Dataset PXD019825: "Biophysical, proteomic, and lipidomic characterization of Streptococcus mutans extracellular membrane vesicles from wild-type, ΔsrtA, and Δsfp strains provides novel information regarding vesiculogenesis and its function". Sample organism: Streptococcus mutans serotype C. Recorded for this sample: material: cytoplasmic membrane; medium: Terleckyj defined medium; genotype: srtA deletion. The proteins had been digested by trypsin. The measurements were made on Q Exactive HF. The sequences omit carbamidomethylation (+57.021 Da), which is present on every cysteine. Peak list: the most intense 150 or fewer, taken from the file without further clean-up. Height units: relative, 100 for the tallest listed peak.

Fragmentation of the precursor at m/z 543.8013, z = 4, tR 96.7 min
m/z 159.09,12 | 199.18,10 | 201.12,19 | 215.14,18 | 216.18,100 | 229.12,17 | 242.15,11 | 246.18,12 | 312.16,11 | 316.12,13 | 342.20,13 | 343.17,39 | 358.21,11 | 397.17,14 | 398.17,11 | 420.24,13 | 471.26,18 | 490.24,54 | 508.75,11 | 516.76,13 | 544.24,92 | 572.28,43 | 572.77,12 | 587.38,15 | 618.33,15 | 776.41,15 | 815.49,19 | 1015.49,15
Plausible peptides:
  KRADFPNADQLTDLLQVVK selected as M+1 - fair
Assignments: 246.18 y2, 471.26 b4, 572.28 b10++, 618.33 b5, 1015.49 b9